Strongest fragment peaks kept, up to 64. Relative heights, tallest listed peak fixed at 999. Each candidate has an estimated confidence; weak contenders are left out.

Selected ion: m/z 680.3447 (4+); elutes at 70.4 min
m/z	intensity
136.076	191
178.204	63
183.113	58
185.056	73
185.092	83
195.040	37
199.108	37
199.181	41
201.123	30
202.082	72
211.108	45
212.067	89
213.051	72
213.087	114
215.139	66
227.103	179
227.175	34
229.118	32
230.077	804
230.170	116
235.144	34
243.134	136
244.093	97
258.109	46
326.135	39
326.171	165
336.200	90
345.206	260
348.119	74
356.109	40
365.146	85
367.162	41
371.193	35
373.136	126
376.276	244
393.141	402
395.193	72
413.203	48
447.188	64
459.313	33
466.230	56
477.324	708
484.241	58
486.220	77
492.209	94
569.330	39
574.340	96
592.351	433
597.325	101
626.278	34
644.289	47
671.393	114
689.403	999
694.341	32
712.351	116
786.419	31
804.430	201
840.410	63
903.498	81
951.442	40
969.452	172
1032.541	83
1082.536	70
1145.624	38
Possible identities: {"DNYVPEVSALDQEIIEVDPDTK[+229.1629]": "99%"}
PTMs: a TMT 6/10/11-plex tag on K22
Elemental formula: C116[13C]4H189N26[15N]O44
Share of listed intensity explained: 84%
Bonds covered: 11 of 21
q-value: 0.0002
Source protein: Small ribosomal subunit protein eS17 (Rps17, P63276)
Precursor neutral mass: 2717.350 Da
Residues the ladder does not order: D1-N2, P5-I14
Ions assigned: y4 at 689.403, b2 at 230.077, y2 at 477.324, y3 at 592.351, b3 at 393.141, y4 2+ at 345.206, y1 at 376.276, y5 at 804.430, Y immonium at 136.076, internal-PE at 227.103, internal-VPE at 326.171, internal-EI at 243.134, internal-DQE at 373.136, whole tag at 230.170, internal-DP at 213.087, y4-H2O at 671.393, internal-PEVSAL at 597.325, internal-DQ at 244.093, y3-H2O at 574.340, b4 at 492.209, y4-H2O 2+ at 336.200, b2-H2O at 212.067, a3 at 365.146, y7 at 1032.541, internal-DP-CO at 185.092, y6 at 903.498, internal-LDQE at 486.220, a2 at 202.082, b2-NH3 at 213.051, internal-EI-CO at 215.139, internal-PEVSA at 484.241, internal-PEVS at 413.203, internal-QE at 258.109, internal-EV-H2O at 211.108, internal-II-CO at 199.181, y8 at 1145.624, internal-PE-CO at 199.108, internal-QEI at 371.193, internal-II at 227.175, y2-H2O at 459.313, internal-EV at 229.118, y5-H2O at 786.419, internal-EV-CO at 201.123

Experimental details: Taxon: Mus musculus. Sample conditions: run type: fraction series; material: liver; genotype: Hlcs floxed; time: 24 h fasted; tmt mix: eGFP-injected control and iCre-injected Hlcs liver knockout; fraction: 7. The proteins underwent trypsin digestion. The instrument in this experiment was Orbitrap Fusion Lumos; ions were fragmented by HCD.